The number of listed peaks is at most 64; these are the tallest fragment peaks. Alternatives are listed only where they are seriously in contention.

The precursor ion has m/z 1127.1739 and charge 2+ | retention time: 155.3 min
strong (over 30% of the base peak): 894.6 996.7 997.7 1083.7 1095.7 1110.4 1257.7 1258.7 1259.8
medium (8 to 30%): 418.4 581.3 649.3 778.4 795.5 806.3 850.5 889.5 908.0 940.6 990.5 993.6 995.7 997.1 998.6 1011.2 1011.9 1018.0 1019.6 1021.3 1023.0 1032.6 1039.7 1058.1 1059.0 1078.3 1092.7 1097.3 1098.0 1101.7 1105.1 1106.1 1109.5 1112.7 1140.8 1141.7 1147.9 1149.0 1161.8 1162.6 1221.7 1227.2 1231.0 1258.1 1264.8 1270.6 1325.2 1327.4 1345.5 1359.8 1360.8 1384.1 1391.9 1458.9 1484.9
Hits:
- [iTRAQ8plex]-LYTLVTYVPVTTFK[iTRAQ8plex] 99%
Chemical formula: C95[13C]14H173N21[15N]2O27
Calculated mass: 2252.3282 Da
Intensity explained: 39%
Order not fixed by the main ion series: T3-L4, P9-K14
Peak identities:
b1: 418.4
b2: 581.3
b4: 795.5
b5: 894.6
b6: 995.7
y6: 996.7
y7: 1095.7
b7-H2O: 1140.8
b7-H2O M+1: 1141.7
b8: 1257.7
y8: 1258.7
y8 M+1: 1259.8
y9: 1359.8
y9 M+1: 1360.8
y10: 1458.9

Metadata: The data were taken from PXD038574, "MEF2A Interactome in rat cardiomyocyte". Sample source (organism): Rattus norvegicus. Conditions of this sample: strain: Sprague Dawley; material: primary neonatal cardiomyocytes; treatment: anti-Flag immunoprecipitation; medium: DMEM/F12 with 10% fetal bovine serum; mixed conditions: 3 Flag-MEF2A transfected and 3 non-transfected control IPs. Proteolysis: trypsin. Fragmentation: CID; instrument: Orbitrap Fusion. The fragment scans are low resolution (about ±0.5 m/z).